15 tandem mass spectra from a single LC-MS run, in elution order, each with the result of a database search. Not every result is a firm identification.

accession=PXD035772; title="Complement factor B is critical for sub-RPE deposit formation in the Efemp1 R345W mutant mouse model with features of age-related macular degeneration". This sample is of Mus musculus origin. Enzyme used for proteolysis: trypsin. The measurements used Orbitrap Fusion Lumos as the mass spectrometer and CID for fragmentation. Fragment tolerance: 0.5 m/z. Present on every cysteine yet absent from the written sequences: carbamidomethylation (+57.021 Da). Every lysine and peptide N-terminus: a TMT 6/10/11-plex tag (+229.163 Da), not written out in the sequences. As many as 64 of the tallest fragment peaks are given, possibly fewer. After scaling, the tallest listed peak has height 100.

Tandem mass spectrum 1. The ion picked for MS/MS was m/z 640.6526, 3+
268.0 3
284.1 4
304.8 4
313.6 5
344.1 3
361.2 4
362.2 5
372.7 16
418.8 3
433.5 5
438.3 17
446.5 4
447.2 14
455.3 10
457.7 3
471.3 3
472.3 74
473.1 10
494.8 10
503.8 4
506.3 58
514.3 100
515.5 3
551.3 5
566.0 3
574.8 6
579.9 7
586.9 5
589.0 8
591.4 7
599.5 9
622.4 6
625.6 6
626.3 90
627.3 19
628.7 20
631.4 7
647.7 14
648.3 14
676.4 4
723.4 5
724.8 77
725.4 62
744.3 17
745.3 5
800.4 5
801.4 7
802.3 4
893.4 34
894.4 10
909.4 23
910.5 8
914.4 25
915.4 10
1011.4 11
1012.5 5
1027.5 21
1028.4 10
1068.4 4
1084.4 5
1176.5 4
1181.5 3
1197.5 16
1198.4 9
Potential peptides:
1. NQPGPP(+15.99)GP(+15.99)P(+15.99)GP(+15.99)P(+15.99)GSAGAR (confidence 0.75)
Peak labels:
514.3  y(11) 2+
626.3  b(4)
724.8  y(16) 2+
472.3  b(2)
893.4  b(7)
914.4  y(10)
1027.5  y(11)
627.3  b(4) 13C
744.3  y(8)
372.7  y(8) 2+
1197.5  y(13)
447.2  b(7) 2+
647.7  y(14) 2+
473.1  b(2) 13C
915.4  y(10) 13C
894.4  b(7) 13C
1028.4  y(11) 13C
599.5  y(13) 2+
1198.4  y(13) 13C
589.0  b(10) 2+
801.4  y(9)
579.9  b(10)-H2O 2+
1084.4  y(12)
745.3  y(8) 13C
800.4  b(15)-H2O 2+
723.4  b(5)
1176.5  b(10)
676.4  y(15) 2+
802.3  y(9) 13C
344.1  b(1)
457.7  y(10) 2+

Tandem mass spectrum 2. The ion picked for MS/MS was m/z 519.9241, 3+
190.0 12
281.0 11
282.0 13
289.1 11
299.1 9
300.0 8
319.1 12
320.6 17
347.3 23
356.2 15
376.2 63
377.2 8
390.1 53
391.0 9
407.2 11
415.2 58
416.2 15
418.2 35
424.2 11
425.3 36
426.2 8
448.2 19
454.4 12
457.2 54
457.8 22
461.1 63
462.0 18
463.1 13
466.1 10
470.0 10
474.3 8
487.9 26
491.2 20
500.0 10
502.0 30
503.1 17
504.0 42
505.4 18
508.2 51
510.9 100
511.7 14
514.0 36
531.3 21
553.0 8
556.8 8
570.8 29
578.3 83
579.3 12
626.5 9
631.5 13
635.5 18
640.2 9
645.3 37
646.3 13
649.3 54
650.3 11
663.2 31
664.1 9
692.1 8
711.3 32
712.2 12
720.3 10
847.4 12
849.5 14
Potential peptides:
1. HGESAW(+15.99)NLENR (confidence 0.90)
Calculated mass: 1556.7535 Da; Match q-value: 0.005; Protein's organism: Mus musculus
Peak labels:
457.2  b(6) 2+
645.3  y(5)
418.2  y(3)
711.3  b(5)
570.8  b(8) 2+
531.3  y(4)
635.5  b(9) 2+
320.6  b(4) 2+
356.2  b(5) 2+
646.3  y(5) 13C
712.2  b(5) 13C
847.4  y(6)
289.1  y(2)
424.2  b(2) or y(6) 2+
640.2  b(4)

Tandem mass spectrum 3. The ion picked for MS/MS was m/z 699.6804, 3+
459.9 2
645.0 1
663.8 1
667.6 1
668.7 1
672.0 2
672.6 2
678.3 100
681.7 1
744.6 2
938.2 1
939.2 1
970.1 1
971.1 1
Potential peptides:
1. SEGTSARP(+15.99)GSEAMVASSAR via the M+1 peak (confidence 0.40)
2. SEGTSARPGSEAM(+15.99)VASSAR via the M+1 peak (confidence 0.20)
Peak labels (best match): nothing assigned

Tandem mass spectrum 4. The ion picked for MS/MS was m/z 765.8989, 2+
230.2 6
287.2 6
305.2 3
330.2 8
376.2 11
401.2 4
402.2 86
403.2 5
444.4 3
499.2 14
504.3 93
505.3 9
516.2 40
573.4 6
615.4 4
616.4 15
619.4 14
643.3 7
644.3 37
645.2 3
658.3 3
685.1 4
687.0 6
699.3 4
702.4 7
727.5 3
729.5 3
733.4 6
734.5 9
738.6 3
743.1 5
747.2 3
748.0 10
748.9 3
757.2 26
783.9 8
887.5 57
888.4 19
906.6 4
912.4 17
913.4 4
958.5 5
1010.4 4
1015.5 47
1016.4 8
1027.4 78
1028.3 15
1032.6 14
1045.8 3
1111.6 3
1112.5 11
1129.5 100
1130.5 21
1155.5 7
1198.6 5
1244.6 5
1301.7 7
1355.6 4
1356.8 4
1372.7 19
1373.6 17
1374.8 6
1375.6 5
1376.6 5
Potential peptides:
1. GNN(+0.98)GAPGNDGAK (confidence 0.95)
Calculated mass: 1529.7840 Da; Protein's organism: Mus musculus
Peak labels:
504.3  y(3)
1027.4  b(9)
887.5  y(7)
1015.5  y(9)
516.2  b(3)
644.3  b(5)
757.2  prec-H2O 2+
1130.5  y(10)
888.4  y(7) 13C
912.4  b(8)
616.4  a(5)
1028.3  b(9) 13C
499.2  b(3)-NH3
619.4  y(4)
1112.5  y(10)-H2O
376.2  y(1)
505.3  y(3) 13C
1016.4  y(9) 13C
1155.5  b(11)
733.4  y(5)
287.2  b(1)
573.4  b(4)
958.5  y(8)
1244.6  y(11)
1010.4  b(9)-NH3
913.4  b(8) 13C
401.2  b(2)
444.4  y(7) 2+
645.2  b(5) 13C

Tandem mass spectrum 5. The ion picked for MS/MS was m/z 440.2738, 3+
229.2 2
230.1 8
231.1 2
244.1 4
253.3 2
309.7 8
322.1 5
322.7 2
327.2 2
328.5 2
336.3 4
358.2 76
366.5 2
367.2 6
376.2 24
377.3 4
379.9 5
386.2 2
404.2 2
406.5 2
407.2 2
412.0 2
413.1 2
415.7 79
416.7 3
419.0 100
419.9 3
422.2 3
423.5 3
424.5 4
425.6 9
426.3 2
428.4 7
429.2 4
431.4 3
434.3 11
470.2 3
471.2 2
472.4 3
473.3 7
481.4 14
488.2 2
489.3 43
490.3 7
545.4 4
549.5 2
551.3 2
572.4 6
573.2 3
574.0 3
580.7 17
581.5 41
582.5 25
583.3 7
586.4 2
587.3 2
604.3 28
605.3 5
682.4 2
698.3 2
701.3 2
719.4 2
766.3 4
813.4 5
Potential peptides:
1. RTVEN(+0.98)IK (confidence 0.99)
Calculated mass: 1317.8022 Da; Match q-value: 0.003; Protein's organism: Mus musculus
Peak labels:
415.7  b(5) 2+
489.3  y(2)
604.3  y(3)
376.2  y(1)
434.3  prec-H2O 3+
490.3  y(2) 13C
367.2  y(4) 2+
605.3  y(3) 13C
377.3  y(1) 13C
386.2  b(1)

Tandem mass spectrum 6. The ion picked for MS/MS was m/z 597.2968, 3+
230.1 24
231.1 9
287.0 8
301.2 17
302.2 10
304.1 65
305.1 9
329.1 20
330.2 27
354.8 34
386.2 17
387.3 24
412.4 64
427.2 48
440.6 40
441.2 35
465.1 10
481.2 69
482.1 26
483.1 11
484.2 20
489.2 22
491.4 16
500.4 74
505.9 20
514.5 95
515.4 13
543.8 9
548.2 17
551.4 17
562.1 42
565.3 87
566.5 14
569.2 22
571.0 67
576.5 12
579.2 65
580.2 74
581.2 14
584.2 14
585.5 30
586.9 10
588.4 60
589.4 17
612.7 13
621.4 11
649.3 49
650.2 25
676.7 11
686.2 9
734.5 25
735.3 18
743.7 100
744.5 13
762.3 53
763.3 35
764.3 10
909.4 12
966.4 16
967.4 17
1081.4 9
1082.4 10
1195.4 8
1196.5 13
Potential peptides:
1. GGHINDGFLTEDER via the M+1 peak (confidence 0.99)
Calculated mass: 1787.8641 Da; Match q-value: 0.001; Protein's organism: Mus musculus
Peak labels:
743.7  b(12) 2+
514.5  b(8) 2+
481.2  b(3)
571.0  b(9) 2+
304.1  y(2)
412.4  b(6) 2+
762.3  y(6)
649.3  y(5)
440.6  b(7) 2+
354.8  b(5) 2+
482.1  b(3) 13C
650.2  y(5) 13C
734.5  b(12)-H2O 2+
484.2  y(8) 2+
548.2  y(4)
966.4  y(8)
909.4  y(7)
621.4  b(10) 2+
1081.4  y(9)
686.2  b(11) 2+
287.0  b(1) or y(2)-NH3
1195.4  y(10)

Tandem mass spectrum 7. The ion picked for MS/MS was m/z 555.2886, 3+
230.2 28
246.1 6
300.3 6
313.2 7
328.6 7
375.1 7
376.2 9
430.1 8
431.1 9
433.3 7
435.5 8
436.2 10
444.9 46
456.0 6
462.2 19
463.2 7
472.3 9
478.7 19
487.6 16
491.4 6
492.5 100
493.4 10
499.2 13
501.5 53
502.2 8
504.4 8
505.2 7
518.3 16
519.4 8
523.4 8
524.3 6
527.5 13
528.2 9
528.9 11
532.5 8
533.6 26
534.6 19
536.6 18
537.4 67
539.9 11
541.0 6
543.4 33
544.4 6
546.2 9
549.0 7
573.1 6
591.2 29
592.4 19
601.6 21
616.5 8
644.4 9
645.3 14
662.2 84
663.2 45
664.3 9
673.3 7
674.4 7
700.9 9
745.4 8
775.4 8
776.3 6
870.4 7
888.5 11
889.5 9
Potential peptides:
1. NSLENTLAESEAR via the M+1 peak (confidence 0.99)
Calculated mass: 1661.8423 Da; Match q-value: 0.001; Protein's organism: Mus musculus
Peak labels:
492.5  b(7)-H2O 2+
662.2  y(6)
501.5  b(7) 2+
444.9  b(6) 2+
663.2  y(6) 13C
591.2  y(5)
601.6  b(9) 2+
462.2  y(4)
888.5  b(6)
431.1  b(2)
775.4  y(7)
375.1  y(3)
549.0  prec-H2O 3+
463.2  y(4) 13C
673.3  b(4)
870.4  b(6)-H2O
246.1  y(2)

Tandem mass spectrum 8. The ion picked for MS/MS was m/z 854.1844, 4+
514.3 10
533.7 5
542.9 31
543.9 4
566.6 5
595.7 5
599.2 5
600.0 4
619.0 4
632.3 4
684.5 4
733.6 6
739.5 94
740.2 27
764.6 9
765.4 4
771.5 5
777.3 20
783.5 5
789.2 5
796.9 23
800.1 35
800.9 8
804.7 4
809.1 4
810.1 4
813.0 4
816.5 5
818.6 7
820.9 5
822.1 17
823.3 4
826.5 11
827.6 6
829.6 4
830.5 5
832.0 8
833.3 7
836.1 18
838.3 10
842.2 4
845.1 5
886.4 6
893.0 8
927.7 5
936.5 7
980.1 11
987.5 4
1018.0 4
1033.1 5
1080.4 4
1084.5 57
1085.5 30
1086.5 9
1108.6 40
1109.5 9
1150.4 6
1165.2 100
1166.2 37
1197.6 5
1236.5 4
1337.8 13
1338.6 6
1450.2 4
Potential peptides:
1. KEEPEPETEAVSSSQEIPTM(+15.99)PQPIER via the M+1 peak (confidence 0.98)
Calculated mass: 3411.7121 Da; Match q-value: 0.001; Protein's organism: Mus musculus
Peak labels:
1165.2  b(17) 2+
739.5  y(6)
1084.5  y(9)
1108.6  b(16) 2+
800.1  b(10) 2+
542.9  y(9) 2+
1085.5  y(9) 13C
1337.8  b(20) 2+
980.1  b(14) 2+
514.3  y(4)
764.6  b(9) 2+
893.0  b(12) 2+
936.5  b(13) 2+
886.4  y(7)
1197.6  y(10)
771.5  y(13) 2+
1450.2  b(22) 2+
987.5  y(8)

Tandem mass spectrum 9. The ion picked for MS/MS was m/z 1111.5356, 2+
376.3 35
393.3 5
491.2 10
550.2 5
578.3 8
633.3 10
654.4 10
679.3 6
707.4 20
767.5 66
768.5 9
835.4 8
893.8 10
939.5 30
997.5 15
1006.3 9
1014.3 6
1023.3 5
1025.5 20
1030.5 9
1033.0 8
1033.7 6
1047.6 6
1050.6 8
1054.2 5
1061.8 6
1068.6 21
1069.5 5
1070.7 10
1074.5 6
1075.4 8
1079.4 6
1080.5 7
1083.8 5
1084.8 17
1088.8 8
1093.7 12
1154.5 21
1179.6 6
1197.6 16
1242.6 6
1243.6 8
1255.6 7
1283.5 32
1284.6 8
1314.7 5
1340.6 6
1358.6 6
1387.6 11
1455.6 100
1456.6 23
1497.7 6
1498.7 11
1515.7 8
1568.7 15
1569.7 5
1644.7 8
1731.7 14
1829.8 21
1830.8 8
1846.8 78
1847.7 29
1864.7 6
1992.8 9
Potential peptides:
1. YGQEQW(+3.99)EEGDLYDK (confidence 0.90)
Calculated mass: 2221.0581 Da; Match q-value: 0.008; Protein's organism: Mus musculus
Peak labels:
1455.6  b(10)
1846.8  b(13)
767.5  y(4)
376.3  y(1)
1283.5  b(8)
939.5  y(6)
1847.7  b(13) 13C
1456.6  b(10) 13C
1829.8  y(13)
1154.5  b(7)
1068.6  y(7)
1025.5  b(6)
707.4  b(4)
1197.6  y(8)
997.5  a(6)
1568.7  b(11)
1731.7  b(12)
1498.7  y(10)-NH3
1387.6  y(9)
491.2  y(2)
654.4  y(3)
768.5  y(4) 13C
1515.7  y(10)
1284.6  b(8) 13C
1644.7  y(11)
1050.6  y(7)-H2O
578.3  b(3)
835.4  b(5)
1830.8  y(13) 13C
1255.6  a(8)
1179.6  y(8)-H2O
679.3  a(4)
1497.7  y(10)-H2O
1340.6  b(9)
393.3  b(1)
550.2  a(3)
1069.5  y(7) 13C
1569.7  b(11) 13C

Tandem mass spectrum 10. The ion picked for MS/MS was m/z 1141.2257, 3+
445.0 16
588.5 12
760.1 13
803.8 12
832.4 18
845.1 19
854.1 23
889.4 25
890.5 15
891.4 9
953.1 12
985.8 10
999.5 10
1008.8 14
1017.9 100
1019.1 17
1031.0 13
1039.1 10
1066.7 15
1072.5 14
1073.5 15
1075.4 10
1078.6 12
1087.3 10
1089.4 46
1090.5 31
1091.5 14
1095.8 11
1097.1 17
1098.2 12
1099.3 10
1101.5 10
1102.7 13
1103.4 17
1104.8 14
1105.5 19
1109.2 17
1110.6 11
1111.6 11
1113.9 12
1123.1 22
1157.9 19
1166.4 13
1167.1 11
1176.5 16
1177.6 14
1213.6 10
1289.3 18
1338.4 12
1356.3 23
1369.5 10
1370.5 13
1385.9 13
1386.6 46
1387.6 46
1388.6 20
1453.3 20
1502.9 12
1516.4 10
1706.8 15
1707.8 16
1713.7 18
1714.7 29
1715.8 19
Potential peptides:
1. RSN(+0.98)SVDTGPSSSLSTPTEPLSPTSSLGEERN via the M+2 peak (confidence 0.90)
Calculated mass: 3418.6539 Da; Protein's organism: Mus musculus
Peak labels:
1017.9  b(18) 2+
1387.6  b(12)-H2O
1386.6  y(13)
1089.4  y(10)
1090.5  y(10) 13C
889.4  b(6)
854.1  b(15) 2+
845.1  b(15)-H2O 2+
1713.7  y(16)
1707.8  b(15) 13C
1176.5  y(11)
890.5  b(6) 13C
1706.8  b(15)
1177.6  y(11) 13C
1166.4  b(21) 2+
760.1  b(13) 2+
953.1  b(17) 2+
1213.6  b(10)-H2O

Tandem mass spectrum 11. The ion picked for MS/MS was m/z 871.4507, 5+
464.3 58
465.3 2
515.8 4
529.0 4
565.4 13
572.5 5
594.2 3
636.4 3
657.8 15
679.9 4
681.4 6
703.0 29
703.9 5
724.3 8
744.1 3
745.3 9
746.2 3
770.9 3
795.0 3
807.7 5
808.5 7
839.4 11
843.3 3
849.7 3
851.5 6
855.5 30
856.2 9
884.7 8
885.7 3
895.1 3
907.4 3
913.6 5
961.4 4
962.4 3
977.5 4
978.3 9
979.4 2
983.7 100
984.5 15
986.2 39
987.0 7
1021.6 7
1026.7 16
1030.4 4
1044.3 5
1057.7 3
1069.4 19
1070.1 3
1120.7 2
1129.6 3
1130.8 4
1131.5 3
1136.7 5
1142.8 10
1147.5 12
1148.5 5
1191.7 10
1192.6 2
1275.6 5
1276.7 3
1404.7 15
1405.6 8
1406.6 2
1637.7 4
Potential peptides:
1. EVSTVSESVQEPLSSPPQEAAPEEEQSQSEPPKK via the M+1 peak (confidence 0.99)
Calculated mass: 4351.2163 Da; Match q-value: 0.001; Protein's organism: Mus musculus
Peak labels:
983.7  y(23) 3+
464.3  y(4) 2+
986.2  y(13) 2+
855.5  y(19) 3+
703.0  b(11) 2+
1069.4  y(25) 3+
1026.7  y(24) 3+
1404.7  b(11)
1147.5  b(9)
1191.7  b(21) 2+
745.3  b(5)
884.7  y(20) 3+
1405.6  b(11) 13C
1021.6  y(14) 2+
1275.6  b(10)
572.5  y(6) 2+
1148.5  b(9) 13C
961.4  b(7)
679.9  y(8) 2+
1030.4  b(8)-H2O
529.0  y(5) 2+
962.4  b(7) 13C
1276.7  b(10) 13C
746.2  b(5) 13C
636.4  y(7) 2+
744.1  y(9) 2+
1129.6  b(9)-H2O
1120.7  b(19) 2+

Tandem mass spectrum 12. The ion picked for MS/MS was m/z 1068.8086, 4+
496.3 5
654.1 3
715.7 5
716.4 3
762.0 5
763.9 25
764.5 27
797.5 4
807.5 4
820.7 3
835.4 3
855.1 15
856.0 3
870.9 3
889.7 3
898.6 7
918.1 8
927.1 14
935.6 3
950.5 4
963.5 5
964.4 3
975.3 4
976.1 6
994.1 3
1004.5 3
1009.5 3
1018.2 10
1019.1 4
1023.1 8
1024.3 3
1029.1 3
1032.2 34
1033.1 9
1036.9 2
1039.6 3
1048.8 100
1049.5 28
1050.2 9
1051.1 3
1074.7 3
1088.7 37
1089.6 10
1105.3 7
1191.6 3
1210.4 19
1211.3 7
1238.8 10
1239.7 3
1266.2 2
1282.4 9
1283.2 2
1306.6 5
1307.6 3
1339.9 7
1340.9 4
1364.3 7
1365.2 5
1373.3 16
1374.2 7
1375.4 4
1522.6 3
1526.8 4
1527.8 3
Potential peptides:
1. EHPELQVEDTDADSGPLIPEETLPPPERPPPSPVK via the M+1 peak (confidence 0.99)
Calculated mass: 4270.2051 Da; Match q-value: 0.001; Protein's organism: Mus musculus
Peak labels:
1048.8  y(17) 2+
1088.7  b(18) 2+
1032.2  b(17) 2+
763.9  y(12) 2+
1210.4  y(20) 2+
1373.3  b(23) 2+
855.1  b(13) 2+
927.1  b(15) 2+
1238.8  y(21) 2+
1282.4  y(22) 2+
918.1  b(15)-H2O 2+
1105.3  y(18) 2+
1339.9  y(23) 2+
963.5  b(6)
1306.6  b(9)
496.3  b(2)
1526.8  y(12)
950.5  y(7)
1307.6  b(9) 13C
1527.8  y(12) 13C
1522.6  b(11)
1191.6  b(8)
964.4  b(6) 13C

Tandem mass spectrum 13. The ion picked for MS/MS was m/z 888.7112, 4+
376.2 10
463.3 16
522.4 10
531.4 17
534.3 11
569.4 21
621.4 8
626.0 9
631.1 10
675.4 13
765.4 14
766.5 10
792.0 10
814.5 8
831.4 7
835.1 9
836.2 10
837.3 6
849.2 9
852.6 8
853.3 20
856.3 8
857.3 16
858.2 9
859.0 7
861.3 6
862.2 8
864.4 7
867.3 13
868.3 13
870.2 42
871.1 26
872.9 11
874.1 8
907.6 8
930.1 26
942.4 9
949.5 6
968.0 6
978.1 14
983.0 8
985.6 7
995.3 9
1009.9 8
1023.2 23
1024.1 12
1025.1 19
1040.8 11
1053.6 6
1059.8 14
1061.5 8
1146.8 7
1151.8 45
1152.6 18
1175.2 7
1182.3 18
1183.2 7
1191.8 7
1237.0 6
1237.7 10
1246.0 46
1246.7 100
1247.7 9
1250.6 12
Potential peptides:
1. LQVMIQPSEDIVRPEN(+0.98)GPEQPQAGSSASK (confidence 0.95)
Calculated mass: 3550.8343 Da; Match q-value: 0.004; Protein's organism: Mus musculus
Peak labels:
1246.0  b(20) 2+
870.2  b(13) 2+
1182.3  b(19) 2+
531.4  y(9) 2+
463.3  y(2)
765.4  y(6)
1040.8  b(16) 2+
534.3  y(3)
376.2  y(1)
942.4  b(6)
814.5  b(5)
1061.5  y(9)
621.4  y(4)
907.6  y(16) 2+
983.0  b(15) 2+
985.6  y(17) 2+

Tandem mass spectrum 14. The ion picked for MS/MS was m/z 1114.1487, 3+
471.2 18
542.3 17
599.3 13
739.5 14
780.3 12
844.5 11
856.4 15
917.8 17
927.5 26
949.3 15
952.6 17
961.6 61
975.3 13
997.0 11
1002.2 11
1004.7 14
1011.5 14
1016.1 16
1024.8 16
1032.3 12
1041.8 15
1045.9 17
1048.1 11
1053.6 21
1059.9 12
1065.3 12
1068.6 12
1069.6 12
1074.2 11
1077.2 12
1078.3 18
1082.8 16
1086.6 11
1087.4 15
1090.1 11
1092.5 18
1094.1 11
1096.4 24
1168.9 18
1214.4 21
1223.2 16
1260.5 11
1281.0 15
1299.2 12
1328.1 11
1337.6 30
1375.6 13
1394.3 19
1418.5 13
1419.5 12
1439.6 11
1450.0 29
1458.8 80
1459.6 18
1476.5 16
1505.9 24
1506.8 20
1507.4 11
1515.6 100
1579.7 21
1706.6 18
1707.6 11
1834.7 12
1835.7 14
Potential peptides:
1. LQAGPCAGM(+15.99)EDTTEQSSGYSEDLNEIEY via the M+1 peak (confidence 0.85)
Calculated mass: 3338.4282 Da; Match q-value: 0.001; Protein's organism: Mus musculus
Peak labels:
1515.6  b(26) 2+
1458.8  b(25) 2+
961.6  b(16) 2+
927.5  b(7)
1579.7  b(27) 2+
1394.3  b(24) 2+
471.2  b(2)
1706.6  b(14)
1459.6  b(12)-NH3
542.3  b(3)
952.6  b(16)-H2O 2+
917.8  b(15) 2+
1223.2  b(21) 2+
1476.5  b(12)
1281.0  b(22) 2+
856.4  b(6)
1835.7  b(15) 13C
1418.5  y(12)
599.3  b(4)
1375.6  b(11)
1834.7  b(15)
780.3  y(6)
1419.5  y(12) 13C
1328.1  b(23)-H2O 2+
1707.6  b(14) 13C
1260.5  b(10)

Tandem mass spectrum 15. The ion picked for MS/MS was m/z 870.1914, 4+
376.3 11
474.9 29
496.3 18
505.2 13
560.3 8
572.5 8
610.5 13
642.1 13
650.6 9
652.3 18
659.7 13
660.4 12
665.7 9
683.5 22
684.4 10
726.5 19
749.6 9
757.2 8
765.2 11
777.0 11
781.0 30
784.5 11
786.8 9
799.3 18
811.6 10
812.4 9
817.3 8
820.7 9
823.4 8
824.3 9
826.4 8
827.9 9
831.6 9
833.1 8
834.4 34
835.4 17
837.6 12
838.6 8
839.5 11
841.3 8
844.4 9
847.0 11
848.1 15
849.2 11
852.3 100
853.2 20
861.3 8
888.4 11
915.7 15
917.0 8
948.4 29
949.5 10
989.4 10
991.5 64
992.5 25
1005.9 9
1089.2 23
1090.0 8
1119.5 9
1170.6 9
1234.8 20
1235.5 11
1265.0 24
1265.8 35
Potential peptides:
1. VSVM(+15.99)ANTPSGPVEAFDFAEYQPELFEK via the M+1 peak (confidence 0.75)
2. VSVMANTP(+15.99)SGPVEAFDFAEYQPELFEK via the M+1 peak (confidence 0.05)
3. VSVMANTPSGP(+15.99)VEAFDFAEYQPELFEK via the M+1 peak (confidence 0.05)
Protein's organism: Mus musculus
Peak labels (best match):
991.5  y(6)
948.4  b(7)
992.5  y(6) 13C
1265.0  y(20) 2+
1089.2  b(19)-H2O 2+
1234.8  b(21)-H2O 2+
652.3  y(3)
496.3  y(6) 2+
505.2  y(2)
376.3  y(1)
765.2  y(4)
784.5  b(14)-H2O 2+
949.5  b(7) 13C
1119.5  y(7)
1170.6  b(20)-H2O 2+
560.3  y(7) 2+